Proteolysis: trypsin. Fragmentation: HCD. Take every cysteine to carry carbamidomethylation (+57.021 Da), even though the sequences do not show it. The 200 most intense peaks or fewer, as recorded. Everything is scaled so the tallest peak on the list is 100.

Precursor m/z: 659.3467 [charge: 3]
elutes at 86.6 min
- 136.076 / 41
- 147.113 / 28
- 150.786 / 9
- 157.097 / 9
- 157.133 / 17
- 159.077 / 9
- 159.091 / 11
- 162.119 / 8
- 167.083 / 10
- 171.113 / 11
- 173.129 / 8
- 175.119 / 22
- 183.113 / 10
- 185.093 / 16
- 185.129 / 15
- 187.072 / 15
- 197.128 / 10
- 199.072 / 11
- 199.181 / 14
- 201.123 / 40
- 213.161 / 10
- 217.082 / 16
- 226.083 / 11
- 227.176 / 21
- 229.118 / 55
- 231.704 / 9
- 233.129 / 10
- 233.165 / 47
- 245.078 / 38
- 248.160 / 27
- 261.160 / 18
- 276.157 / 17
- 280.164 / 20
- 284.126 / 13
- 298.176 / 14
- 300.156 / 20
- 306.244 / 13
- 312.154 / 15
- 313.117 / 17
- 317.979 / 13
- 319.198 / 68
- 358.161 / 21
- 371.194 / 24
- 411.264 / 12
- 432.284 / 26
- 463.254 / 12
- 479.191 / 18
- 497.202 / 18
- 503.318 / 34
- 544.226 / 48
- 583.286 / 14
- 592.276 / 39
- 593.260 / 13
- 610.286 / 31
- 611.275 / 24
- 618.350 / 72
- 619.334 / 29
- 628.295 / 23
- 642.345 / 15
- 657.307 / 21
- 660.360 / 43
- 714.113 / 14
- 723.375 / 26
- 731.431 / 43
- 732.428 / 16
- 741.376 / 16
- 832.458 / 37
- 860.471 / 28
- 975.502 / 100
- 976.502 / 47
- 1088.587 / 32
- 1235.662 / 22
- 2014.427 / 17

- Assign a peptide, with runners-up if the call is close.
  ENSPSIIFIDEIDAIATK
Match confidence: secure, 99%

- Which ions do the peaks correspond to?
  147.113 (y1), 157.097 (internal SP-CO), 157.133 (internal AI-CO), 159.077 (internal DA-CO), 167.083 (internal SP-H2O), 173.129 (internal SI-CO), 183.113 (internal SI-H2O), 185.093 (internal SP), 185.129 (internal AI), 187.072 (internal DA), 199.181 (internal II-CO), 201.123 (internal SI), 217.082 (internal DE-CO), 226.083 (b2-H2O), 227.176 (internal II), 229.118 (internal ID), 233.165 (internal IF-CO), 245.078 (internal DE), 248.160 (y2), 261.160 (internal IF), 280.164 (internal PSI-H2O), 298.176 (internal PSI), 300.156 (internal IDA), 313.117 (b3-H2O), 319.198 (y3), 358.161 (internal IDE), 371.194 (internal DAIA), 411.264 (internal PSII), 432.284 (y4), 497.202 (b5-H2O), 503.318 (y5), 610.286 (b6-H2O), 611.275 (b6-NH3), 618.350 (y6), 628.295 (b6), 723.375 (b7-H2O), 731.431 (y7), 741.376 (b7), 860.471 (y8), 975.502 (y9), 976.502 (y9 iso1), 1088.587 (y10), 1235.662 (y11)